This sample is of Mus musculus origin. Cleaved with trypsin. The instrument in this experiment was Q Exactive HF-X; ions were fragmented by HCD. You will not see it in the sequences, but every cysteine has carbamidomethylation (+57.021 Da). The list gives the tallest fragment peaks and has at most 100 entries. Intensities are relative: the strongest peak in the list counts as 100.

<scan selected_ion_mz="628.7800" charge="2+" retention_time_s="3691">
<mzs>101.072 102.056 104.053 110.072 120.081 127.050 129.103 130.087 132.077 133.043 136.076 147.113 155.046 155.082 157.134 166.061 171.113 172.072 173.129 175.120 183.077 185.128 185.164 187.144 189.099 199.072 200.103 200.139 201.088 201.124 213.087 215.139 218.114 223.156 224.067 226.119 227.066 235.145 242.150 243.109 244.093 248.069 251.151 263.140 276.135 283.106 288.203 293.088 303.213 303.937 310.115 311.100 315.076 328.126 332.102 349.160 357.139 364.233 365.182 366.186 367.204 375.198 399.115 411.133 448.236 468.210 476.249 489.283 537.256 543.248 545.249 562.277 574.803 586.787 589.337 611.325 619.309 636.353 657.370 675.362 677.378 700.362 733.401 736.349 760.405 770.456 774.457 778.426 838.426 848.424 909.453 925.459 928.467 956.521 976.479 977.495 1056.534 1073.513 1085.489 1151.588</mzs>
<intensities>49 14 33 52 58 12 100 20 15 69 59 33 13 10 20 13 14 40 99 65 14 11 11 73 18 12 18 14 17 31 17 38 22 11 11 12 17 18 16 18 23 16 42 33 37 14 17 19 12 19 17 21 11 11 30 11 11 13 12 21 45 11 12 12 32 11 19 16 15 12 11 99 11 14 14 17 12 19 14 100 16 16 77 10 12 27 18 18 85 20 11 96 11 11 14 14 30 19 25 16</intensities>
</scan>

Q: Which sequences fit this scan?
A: GNCSYLNCLR
Conf.: 99%

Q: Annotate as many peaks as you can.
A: 133.043 = imm(C(cam)); 136.076 = imm(Y); 155.046 = b2-NH3; 172.072 = b2; 175.120 = y1; 288.203 = y2; 315.076 = b3-NH3; 332.102 = b3; 411.133 = internal CSY; 448.236 = y3; 543.248 = y8^2; 545.249 = y4-NH3; 562.277 = y4; 675.362 = y5; 838.426 = y6; 925.459 = y7; 1085.489 = y8

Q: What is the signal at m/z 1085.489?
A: m/z 1085.489 is due to y8, that is, the last 8 residues (CSYLNCLR), charge 1+.

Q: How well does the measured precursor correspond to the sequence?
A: Theoretical m/z = 628.7792, thus error = +1.3 ppm.